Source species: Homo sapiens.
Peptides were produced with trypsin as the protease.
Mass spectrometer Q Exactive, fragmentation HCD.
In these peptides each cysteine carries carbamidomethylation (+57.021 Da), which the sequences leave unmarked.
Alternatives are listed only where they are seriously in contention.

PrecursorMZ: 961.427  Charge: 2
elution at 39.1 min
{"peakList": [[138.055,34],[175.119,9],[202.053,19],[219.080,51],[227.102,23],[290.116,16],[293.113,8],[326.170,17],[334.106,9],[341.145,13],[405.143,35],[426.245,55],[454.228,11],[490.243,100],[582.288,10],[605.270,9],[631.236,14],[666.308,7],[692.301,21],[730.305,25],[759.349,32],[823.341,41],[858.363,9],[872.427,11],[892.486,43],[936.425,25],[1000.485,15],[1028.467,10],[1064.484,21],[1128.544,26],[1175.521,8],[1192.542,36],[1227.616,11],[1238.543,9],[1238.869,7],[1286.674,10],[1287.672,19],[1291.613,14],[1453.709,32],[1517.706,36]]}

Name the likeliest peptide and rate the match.
AM[+15.9949]ADPEVQQIMSDPAM[+15.9949]R
Estimated confidence: 99%

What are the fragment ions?
175.119 is y1; 219.080 is b2; 227.102 is int. PE; 290.116 is b3; 326.170 is int. PEV; 334.106 is int. M[+15.9949]AD; 341.145 is b4-CH4SO; 405.143 is b4; 426.245 is y4-CH4SO; 454.228 is int. PEVQ; 490.243 is y4; 582.288 is int. PEVQQ; 605.270 is y5; 631.236 is b6; 666.308 is b7-CH4SO; 692.301 is y6; 730.305 is b7; 759.349 is y13++; 823.341 is y7; 858.363 is b8; 872.427 is y8-CH4SO; 936.425 is y8; 1000.485 is y9-CH4SO; 1064.484 is y9; 1128.544 is y10-CH4SO; 1175.521 is y10-NH3; 1192.542 is y10; 1227.616 is y11-CH4SO; 1291.613 is y11; 1453.709 is y13-CH4SO; 1517.706 is y13